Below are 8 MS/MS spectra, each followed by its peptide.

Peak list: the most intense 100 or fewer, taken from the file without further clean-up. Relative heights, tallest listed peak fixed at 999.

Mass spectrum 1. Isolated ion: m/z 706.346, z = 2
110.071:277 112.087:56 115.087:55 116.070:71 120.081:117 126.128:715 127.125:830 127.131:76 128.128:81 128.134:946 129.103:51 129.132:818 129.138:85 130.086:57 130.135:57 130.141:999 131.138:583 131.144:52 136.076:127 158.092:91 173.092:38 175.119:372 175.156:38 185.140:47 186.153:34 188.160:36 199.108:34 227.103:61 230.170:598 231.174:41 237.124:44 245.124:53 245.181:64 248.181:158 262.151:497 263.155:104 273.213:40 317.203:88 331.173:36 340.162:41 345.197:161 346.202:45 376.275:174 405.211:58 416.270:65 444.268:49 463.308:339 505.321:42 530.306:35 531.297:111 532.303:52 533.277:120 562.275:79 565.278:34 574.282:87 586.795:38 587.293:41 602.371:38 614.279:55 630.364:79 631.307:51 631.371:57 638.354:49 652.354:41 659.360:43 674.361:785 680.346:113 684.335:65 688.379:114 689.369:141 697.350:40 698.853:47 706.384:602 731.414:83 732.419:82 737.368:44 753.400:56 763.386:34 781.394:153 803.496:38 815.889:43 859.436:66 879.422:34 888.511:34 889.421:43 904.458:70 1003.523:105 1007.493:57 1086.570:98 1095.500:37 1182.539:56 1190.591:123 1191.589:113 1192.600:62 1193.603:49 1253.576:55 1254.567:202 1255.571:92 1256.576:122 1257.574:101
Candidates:
* (tmt)-SSEFTPETER [0.99]
Monoisotopic mass: 1410.6830 Da
Intensity explained: 51%
Organism: Homo sapiens
Measured neutral mass: 1410.677 Da
Ions assigned: 112.087 immonium R-NH3, 120.081 immonium F, 126.128 tag reporter, 127.125 tag reporter, 127.131 tag reporter, 128.128 tag reporter, 128.134 tag reporter, 129.132 tag reporter, 129.138 tag reporter, 130.135 tag reporter, 130.141 tag reporter, 131.138 tag reporter, 131.144 tag reporter, 158.092 y1-NH3, 175.119 y1, 230.170 tag ion, 231.174 tag ion 13C, 317.203 b1, 405.211 y3, 533.277 b3, 614.279 y5-NH3, 631.307 y5, 652.354 a4, 680.346 b4, 697.350 parent-H2O^2, 753.400 a5, 763.386 b5-H2O, 781.394 b5, 879.422 y7, 1007.493 b7, 1095.500 y9

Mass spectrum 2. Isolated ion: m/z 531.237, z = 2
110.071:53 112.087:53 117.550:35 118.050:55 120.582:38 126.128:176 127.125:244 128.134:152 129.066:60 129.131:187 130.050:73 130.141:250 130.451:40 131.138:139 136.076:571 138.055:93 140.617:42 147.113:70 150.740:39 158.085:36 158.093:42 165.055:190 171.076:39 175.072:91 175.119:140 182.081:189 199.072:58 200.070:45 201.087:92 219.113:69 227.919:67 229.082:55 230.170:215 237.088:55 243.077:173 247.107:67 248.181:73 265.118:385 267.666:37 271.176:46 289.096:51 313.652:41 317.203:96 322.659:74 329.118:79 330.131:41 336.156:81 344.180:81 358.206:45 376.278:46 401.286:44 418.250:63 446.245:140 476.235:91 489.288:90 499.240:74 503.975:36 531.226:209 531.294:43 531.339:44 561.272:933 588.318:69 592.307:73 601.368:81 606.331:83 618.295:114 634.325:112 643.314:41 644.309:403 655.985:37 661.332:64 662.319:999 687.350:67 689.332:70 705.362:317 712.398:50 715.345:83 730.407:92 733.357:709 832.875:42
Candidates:
* (tmt)-SEDTAM(ox)Y [0.99]
Monoisotopic mass: 1060.4586 Da
Intensity explained: 63%
Organism: Homo sapiens
Measured neutral mass: 1060.459 Da
Ions assigned: 126.128 tag reporter, 127.125 tag reporter, 128.134 tag reporter, 129.131 tag reporter, 130.141 tag reporter, 131.138 tag reporter, 136.076 immonium Y, 182.081 y1, 230.170 tag ion, 265.118 y2-CH4SO, 317.203 b1, 329.118 y2, 336.156 y3-CH4SO, 418.250 a2, 446.245 b2, 499.240 parent-CH4SO^2, 561.272 b3, 634.325 a4, 644.309 b4-H2O, 662.319 b4, 705.362 a5, 715.345 b5-H2O, 733.357 b5

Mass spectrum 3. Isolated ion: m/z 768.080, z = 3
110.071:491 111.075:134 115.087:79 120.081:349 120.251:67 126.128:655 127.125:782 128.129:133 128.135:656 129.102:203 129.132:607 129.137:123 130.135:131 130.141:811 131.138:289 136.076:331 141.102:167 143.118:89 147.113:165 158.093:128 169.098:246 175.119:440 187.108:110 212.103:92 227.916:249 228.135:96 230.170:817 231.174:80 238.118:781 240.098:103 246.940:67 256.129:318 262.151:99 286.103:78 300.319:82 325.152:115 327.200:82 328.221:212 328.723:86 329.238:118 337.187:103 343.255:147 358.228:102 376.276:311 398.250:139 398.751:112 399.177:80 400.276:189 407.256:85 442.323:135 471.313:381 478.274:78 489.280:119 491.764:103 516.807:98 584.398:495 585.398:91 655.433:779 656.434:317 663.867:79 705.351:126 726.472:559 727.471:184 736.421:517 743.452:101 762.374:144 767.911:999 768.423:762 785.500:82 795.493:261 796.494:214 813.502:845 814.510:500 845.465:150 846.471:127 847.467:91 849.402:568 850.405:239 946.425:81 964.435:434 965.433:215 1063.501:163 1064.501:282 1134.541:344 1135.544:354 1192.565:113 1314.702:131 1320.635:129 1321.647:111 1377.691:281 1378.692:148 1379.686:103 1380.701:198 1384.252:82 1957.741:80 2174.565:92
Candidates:
* (tmt)-VAALAASPASVAVDSGSELNSR as its M+1 isotope [0.99]
Monoisotopic mass: 2300.2175 Da
Intensity explained: 65%
Organism: Homo sapiens
Measured neutral mass: 2301.218 Da (M+1 peak)
Ions assigned: 126.128 tag reporter, 127.125 tag reporter, 128.129 tag reporter, 128.135 tag reporter, 129.132 tag reporter, 129.137 tag reporter, 130.135 tag reporter, 130.141 tag reporter, 131.138 tag reporter, 141.102 int. PA-CO, 158.093 y1-NH3, 169.098 int. PA, 175.119 y1, 187.108 int. SV, 228.135 int. LN, 230.170 tag ion, 231.174 tag ion 13C, 238.118 int. ASP-H2O, 256.129 int. ASP, 262.151 y2, 327.200 int. AALA, 329.238 b1, 400.276 b2, 471.313 b3, 489.280 y4, 584.398 b4, 585.398 b4 13C, 655.433 b5, 656.434 b5 13C, 705.351 y6, 726.472 b6, 727.471 b6 13C, 762.374 y7, 795.493 b7-H2O, 796.494 b7-H2O 13C, 813.502 b7, 814.510 b7 13C, 849.402 y8, 850.405 y8 13C, 946.425 y9-H2O, 964.435 y9, 965.433 y9 13C, 1063.501 y10, 1064.501 y10 13C, 1134.541 y11, 1135.544 y11 13C, 1320.635 y13, 1321.647 y13 13C

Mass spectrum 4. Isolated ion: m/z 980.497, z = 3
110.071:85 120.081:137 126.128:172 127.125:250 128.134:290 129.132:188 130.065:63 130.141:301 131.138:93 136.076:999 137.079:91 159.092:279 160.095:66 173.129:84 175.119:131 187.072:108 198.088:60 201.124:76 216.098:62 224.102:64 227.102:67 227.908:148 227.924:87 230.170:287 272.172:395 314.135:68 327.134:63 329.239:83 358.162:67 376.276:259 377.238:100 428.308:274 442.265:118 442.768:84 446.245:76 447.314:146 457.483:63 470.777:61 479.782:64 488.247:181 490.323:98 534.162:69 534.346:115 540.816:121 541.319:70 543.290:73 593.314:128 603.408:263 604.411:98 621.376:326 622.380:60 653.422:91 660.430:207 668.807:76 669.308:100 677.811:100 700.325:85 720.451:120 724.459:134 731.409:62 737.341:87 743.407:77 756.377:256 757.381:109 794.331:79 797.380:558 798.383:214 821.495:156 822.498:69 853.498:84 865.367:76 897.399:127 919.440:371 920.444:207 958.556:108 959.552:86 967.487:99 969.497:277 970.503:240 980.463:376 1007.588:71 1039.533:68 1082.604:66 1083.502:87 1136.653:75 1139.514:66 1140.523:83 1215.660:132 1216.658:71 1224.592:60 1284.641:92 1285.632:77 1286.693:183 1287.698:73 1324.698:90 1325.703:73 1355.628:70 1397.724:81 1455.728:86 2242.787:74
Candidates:
* (tmt)-VVPGAAENIEDM(ox)LEWAGIPPDESPR as its M+2 isotope [0.85]
* (tmt)-VVPGAAENIEDMLEW(ox)AGIPPDESPR as its M+2 isotope [0.05]
Monoisotopic mass: 2936.4429 Da
Intensity explained: 34%
Organism: Homo sapiens
Measured neutral mass: 2938.469 Da (M+2 peak)
Ions assigned under the best match: 126.128 tag reporter, 127.125 tag reporter, 128.134 tag reporter, 129.132 tag reporter, 130.141 tag reporter, 131.138 tag reporter, 159.092 immonium W, 160.095 immonium W 13C, 175.119 y1, 230.170 tag ion, 272.172 y2, 314.135 int. ESP, 329.239 b1, 358.162 int. IED, 428.308 b2, 488.247 y4, 653.422 b5, 668.807 y12-NH3^2, 669.308 y12-NH3^2 13C, 700.325 y6, 724.459 b6, 797.380 y7, 798.383 y7 13C, 853.498 b7, 967.487 y9, 1224.592 y11, 1324.698 b11, 1325.703 b11 13C

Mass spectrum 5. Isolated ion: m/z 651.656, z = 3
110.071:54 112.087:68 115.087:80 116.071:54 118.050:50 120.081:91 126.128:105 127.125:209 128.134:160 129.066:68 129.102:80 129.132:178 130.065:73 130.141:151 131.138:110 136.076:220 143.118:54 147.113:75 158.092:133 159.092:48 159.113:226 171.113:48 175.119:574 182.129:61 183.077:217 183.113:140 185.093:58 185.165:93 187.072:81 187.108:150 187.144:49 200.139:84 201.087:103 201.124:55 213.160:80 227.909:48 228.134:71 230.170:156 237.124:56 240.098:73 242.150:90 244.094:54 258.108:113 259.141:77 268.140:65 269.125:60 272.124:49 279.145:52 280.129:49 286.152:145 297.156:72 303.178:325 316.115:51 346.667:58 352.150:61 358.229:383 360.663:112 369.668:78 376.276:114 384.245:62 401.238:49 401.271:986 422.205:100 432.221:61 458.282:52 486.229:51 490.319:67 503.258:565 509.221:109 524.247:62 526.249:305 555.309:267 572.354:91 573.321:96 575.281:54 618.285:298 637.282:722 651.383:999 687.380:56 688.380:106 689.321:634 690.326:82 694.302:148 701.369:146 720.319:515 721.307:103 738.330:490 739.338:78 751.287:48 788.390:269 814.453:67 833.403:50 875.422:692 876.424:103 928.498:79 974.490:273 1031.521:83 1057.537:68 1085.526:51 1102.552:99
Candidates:
* (tmt)-QC(triox)QTLQVSVADAEQR [0.90]
Monoisotopic mass: 1951.9472 Da
Intensity explained: 59%
Organism: Homo sapiens
Measured neutral mass: 1951.946 Da
Ions assigned: 112.087 immonium R-NH3, 126.128 tag reporter, 127.125 tag reporter, 128.134 tag reporter, 129.132 tag reporter, 130.141 tag reporter, 131.138 tag reporter, 143.118 int. VA-CO, 158.092 y1-NH3, 159.113 int. VS-CO, 171.113 int. VA, 175.119 y1, 183.077 int. AE-H2O, 187.072 int. AD, 187.108 int. VS, 200.139 int. QV-CO, 201.087 int. AE, 228.134 int. QV, 230.170 tag ion, 240.098 int. EQ-H2O, 242.150 int. LQ, 258.108 int. EQ, 286.152 y2-NH3, 303.178 y2, 316.115 int. DAE, 358.229 b1, 432.221 y3, 486.229 y4-NH3, 503.258 y4, 509.221 b2, 618.285 y5, 637.282 b3, 689.321 y6, 690.326 y6 13C, 720.319 b4-H2O, 721.307 b4-NH3, 738.330 b4, 739.338 b4 13C, 788.390 y7, 833.403 b5-H2O, 875.422 y8, 876.424 y8 13C, 974.490 y9, 1085.526 y10-NH3, 1102.552 y10

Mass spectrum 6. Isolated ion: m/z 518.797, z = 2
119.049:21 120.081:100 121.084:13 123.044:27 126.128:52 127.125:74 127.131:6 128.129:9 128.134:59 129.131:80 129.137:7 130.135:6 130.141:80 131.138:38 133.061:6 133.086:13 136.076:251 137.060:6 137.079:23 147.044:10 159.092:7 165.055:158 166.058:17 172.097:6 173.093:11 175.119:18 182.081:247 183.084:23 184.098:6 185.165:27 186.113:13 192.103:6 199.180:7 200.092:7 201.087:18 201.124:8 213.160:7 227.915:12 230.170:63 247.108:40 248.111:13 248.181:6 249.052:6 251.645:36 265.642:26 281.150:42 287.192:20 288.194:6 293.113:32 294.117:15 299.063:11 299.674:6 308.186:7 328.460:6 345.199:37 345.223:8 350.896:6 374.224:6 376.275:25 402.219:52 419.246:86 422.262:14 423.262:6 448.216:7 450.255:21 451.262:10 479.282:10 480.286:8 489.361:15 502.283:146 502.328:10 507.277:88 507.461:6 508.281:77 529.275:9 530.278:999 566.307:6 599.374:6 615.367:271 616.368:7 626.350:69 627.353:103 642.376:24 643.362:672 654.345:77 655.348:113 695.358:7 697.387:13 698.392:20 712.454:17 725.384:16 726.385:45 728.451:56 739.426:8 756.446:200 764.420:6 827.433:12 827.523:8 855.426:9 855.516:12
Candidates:
* (tmt)-DGQILVY [0.99]
Monoisotopic mass: 1035.5804 Da
Intensity explained: 68%
Organism: Homo sapiens
Measured neutral mass: 1035.579 Da
Ions assigned: 126.128 tag reporter, 127.125 tag reporter, 127.131 tag reporter, 128.129 tag reporter, 128.134 tag reporter, 129.131 tag reporter, 129.137 tag reporter, 130.135 tag reporter, 130.141 tag reporter, 131.138 tag reporter, 136.076 immonium Y, 137.079 immonium Y 13C, 182.081 y1, 183.084 y1 13C, 185.165 int. LV-CO, 213.160 int. LV, 230.170 tag ion, 281.150 y2, 345.199 b1, 374.224 a2, 402.219 b2, 502.283 a3, 530.278 b3, 615.367 a4, 616.368 a4 13C, 643.362 b4, 728.451 a5, 739.426 b5-NH3, 756.446 b5, 827.523 a6, 855.516 b6

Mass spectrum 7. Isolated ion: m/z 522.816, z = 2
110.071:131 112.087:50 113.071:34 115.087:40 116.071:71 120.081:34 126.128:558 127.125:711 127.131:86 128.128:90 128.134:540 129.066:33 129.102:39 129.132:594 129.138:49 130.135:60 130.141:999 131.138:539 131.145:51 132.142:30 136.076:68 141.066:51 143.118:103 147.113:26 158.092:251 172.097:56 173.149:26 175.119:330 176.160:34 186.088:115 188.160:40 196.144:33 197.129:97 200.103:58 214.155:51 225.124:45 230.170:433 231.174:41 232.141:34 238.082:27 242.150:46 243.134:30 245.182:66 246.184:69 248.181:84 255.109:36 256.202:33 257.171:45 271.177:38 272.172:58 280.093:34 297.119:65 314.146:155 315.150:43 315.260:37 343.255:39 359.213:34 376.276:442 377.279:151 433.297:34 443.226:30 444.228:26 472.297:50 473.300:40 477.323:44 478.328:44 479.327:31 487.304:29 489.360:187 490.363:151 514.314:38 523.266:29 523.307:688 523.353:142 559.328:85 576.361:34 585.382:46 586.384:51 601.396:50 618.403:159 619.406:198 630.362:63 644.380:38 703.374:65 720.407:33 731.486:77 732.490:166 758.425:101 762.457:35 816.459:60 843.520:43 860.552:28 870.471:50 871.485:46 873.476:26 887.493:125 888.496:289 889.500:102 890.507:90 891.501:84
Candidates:
* NAQLELK(tmt) [0.95]
Monoisotopic mass: 1043.6178 Da
Intensity explained: 54%
Organism: Homo sapiens
Measured neutral mass: 1043.617 Da
Ions assigned: 126.128 tag reporter, 127.125 tag reporter, 127.131 tag reporter, 128.128 tag reporter, 128.134 tag reporter, 129.132 tag reporter, 129.138 tag reporter, 130.135 tag reporter, 130.141 tag reporter, 131.138 tag reporter, 131.145 tag reporter, 132.142 tag reporter 13C, 158.092 a2, 186.088 b2, 230.170 tag ion, 231.174 tag ion 13C, 297.119 b3-NH3, 314.146 b3, 315.150 b3 13C, 376.276 y1, 377.279 y1 13C, 489.360 y2, 618.403 y3, 731.486 y4

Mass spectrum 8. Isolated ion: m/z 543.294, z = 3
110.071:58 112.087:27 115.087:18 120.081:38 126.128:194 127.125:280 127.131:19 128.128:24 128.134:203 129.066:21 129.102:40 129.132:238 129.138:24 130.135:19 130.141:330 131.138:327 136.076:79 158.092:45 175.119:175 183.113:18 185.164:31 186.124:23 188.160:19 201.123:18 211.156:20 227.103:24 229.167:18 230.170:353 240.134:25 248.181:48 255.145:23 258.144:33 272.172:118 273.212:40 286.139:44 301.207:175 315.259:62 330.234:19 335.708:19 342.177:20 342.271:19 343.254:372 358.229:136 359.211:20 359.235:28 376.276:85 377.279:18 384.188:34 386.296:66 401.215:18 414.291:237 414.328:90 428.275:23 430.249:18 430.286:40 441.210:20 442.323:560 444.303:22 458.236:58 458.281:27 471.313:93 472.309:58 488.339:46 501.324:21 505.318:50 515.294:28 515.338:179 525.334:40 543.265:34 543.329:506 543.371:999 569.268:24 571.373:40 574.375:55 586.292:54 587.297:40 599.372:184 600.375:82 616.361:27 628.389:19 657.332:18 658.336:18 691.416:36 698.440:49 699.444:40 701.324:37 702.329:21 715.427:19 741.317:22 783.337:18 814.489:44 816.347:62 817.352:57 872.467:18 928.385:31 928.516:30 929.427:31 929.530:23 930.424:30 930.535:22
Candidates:
* (tmt)-QLQVLDDQGPER as its M+1 isotope [0.95]
Monoisotopic mass: 1625.8576 Da
Intensity explained: 41%
Organism: Homo sapiens
Measured neutral mass: 1626.860 Da (M+1 peak)
Ions assigned: 112.087 immonium R-NH3, 126.128 tag reporter, 127.125 tag reporter, 127.131 tag reporter, 128.128 tag reporter, 128.134 tag reporter, 129.132 tag reporter, 129.138 tag reporter, 130.135 tag reporter, 130.141 tag reporter, 131.138 tag reporter, 158.092 y1-NH3, 175.119 y1, 230.170 tag ion, 330.234 a1, 358.229 b1, 359.235 b1 13C, 384.188 y3-NH3, 401.215 y3, 441.210 y4-NH3, 458.236 y4, 471.313 b2, 569.268 y5-NH3, 571.373 a3, 586.292 y5, 587.297 y5 13C, 599.372 b3, 600.375 b3 13C, 698.440 b4, 699.444 b4 13C, 701.324 y6, 702.329 y6 13C, 816.347 y7, 817.352 y7 13C, 929.427 y8, 930.424 y8 13C

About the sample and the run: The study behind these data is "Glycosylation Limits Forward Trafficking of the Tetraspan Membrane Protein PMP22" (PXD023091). The specimen is from Homo sapiens. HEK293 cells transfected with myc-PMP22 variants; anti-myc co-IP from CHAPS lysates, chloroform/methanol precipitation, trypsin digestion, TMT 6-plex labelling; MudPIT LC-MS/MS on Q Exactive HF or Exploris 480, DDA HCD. Experimental condition: strain: HEK293; material: cell lysate; treatment: anti-myc co-immunoprecipitation (PMP22 bait); extract: anti-myc immunoprecipitate; method: TMT 6-plex, MudPIT LC-MS/MS. Peptides were generated by digestion with trypsin. Fragmentation technique: HCD.